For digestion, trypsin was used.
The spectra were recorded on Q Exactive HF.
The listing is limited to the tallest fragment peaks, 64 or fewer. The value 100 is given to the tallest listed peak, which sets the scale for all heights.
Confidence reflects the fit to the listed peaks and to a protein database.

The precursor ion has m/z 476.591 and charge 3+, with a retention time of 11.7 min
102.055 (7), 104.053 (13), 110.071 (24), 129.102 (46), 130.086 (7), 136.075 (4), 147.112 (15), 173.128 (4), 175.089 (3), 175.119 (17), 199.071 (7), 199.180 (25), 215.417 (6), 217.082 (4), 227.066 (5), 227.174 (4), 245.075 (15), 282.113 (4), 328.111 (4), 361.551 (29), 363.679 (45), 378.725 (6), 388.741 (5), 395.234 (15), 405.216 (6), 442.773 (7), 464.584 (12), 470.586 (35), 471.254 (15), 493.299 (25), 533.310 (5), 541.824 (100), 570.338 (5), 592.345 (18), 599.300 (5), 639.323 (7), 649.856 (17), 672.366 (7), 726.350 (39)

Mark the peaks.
{"a1": 102.055, "y1": 175.119, "a2": 217.082, "b2-18": 227.066, "b2": 245.075, "b3-18": 328.111, "y9^3": 361.551, "y6^2": 378.725, "y10^3": 395.234, "y7^2": 442.773, "parent-18^3": 470.586, "y8^2": 493.299, "y9-17^2": 533.310, "y9^2": 541.824, "y10^2": 592.345, "y11^2": 649.856}

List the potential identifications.
EDTPTKRPNTIR - confident